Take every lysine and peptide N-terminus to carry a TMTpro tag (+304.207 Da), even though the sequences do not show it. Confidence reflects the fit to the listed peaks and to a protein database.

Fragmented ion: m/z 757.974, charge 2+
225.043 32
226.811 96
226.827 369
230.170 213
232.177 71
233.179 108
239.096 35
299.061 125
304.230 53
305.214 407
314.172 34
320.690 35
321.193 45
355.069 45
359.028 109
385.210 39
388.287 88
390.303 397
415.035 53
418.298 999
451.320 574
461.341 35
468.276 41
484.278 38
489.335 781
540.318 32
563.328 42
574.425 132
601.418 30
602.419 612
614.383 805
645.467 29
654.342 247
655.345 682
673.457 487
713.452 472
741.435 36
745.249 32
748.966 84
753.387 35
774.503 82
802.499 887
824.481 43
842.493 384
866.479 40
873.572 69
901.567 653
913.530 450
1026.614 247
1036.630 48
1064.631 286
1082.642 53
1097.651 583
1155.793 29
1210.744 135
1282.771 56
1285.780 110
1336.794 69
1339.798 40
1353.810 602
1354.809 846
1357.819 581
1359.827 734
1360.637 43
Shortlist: {"IALAEVYK": "99%"}
PTMs: only the fixed ones | Formula: C59[13C]14H121N11[15N]4O18 | Share of listed intensity explained: 61% | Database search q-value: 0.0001 | Organism: Bdellovibrio bacteriovorus
Labelled peaks: [(305.214, "cleaved tag"), (314.172, "internal LAE"), (385.210, "internal ALAE"), (390.303, "a1"), (418.298, "b1"), (451.320, "y1"), (461.341, "a2"), (489.335, "b2"), (574.425, "a3"), (602.419, "b3"), (614.383, "y2"), (673.457, "b4"), (713.452, "y3"), (748.966, "parent-H2O 2+"), (774.503, "a5"), (802.499, "b5"), (824.481, "y4-H2O"), (842.493, "y4"), (873.572, "a6"), (901.567, "b6"), (913.530, "y5"), (1026.614, "y6"), (1036.630, "a7"), (1064.631, "b7"), (1097.651, "y7")]

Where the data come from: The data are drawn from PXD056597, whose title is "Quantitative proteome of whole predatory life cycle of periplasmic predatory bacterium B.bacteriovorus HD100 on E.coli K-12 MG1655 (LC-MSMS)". The sample was taken from Bdellovibrio bacteriovorus HD100. Peptides were generated by digestion with trypsin. Tandem mass spectra were obtained on Orbitrap Fusion Lumos.